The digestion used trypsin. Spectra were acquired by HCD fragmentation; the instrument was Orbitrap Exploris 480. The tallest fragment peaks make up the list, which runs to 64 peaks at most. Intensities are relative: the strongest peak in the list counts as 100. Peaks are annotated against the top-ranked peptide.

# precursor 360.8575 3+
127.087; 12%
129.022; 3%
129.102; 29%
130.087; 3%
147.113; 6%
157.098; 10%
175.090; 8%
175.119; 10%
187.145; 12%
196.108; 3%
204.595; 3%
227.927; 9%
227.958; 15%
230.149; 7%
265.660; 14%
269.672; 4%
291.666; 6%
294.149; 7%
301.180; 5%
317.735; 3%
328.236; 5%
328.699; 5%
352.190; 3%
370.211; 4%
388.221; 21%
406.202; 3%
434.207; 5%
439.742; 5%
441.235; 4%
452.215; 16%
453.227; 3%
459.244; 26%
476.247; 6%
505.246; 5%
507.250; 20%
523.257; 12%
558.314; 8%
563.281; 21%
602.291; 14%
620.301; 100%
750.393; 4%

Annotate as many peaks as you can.
147.11 -> y1 +K, 294.15 -> y2 +M[Oxidation], 452.22 -> y4 +GT, 523.26 -> y5 +A, 750.39 -> y7 +QV, 439.74 -> y8(2+) +K, 459.24 -> b4, 558.31 -> b5 +V, 129.10 -> y1-H2O, 130.09 -> y1-NH3, 230.15 -> y2-CH4SO, 388.22 -> y4-CH4SO, 434.21 -> y4-H2O, 505.25 -> y5-H2O, 441.24 -> b4-H2O, 175.09 -> a2

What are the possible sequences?
AMKQVAGTM[Oxidation]K, high, 99%

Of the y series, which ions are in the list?
y1, y2, y4, y5, y7 and y8.

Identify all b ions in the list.
b4 and b5.